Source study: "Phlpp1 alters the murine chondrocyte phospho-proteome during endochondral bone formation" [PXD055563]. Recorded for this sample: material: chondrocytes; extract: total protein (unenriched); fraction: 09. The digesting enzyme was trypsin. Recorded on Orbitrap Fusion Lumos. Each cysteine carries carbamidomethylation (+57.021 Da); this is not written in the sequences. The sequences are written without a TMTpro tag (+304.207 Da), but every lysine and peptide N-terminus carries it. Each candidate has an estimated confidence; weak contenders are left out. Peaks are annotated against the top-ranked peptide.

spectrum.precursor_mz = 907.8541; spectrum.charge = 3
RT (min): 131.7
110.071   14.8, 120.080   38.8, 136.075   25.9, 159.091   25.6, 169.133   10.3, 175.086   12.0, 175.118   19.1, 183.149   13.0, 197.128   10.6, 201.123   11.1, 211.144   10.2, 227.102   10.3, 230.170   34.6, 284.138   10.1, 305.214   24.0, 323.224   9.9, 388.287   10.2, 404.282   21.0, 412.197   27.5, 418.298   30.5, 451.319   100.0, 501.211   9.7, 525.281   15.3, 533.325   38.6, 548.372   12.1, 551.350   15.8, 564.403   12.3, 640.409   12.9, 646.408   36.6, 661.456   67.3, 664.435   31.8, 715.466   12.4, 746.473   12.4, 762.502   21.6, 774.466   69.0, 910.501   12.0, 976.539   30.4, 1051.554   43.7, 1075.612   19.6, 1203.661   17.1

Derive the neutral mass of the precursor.
Multiplying (m/z − 1.00728) by 3 gives a neutral mass of 2720.540 Da.

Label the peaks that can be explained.
imm(W) = 159.091, internal PL-CO = 183.149, internal LS = 201.123, internal PL = 211.144, whole tag = 305.214, b1 = 418.298, y1 = 451.319, b2 = 533.325, y2 = 564.403, b3 = 646.408, y3 = 661.456, a4 = 746.473, y4 = 762.502, b4 = 774.466, b5 = 976.539, b6 = 1075.612, b7 = 1203.661

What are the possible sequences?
{"LDLQW(ox)VQILSEGWATPLK": "90%"}

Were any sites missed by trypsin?
Zero missed sites.

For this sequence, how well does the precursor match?
The calculated m/z is 907.8539, so the error is +0.2 ppm.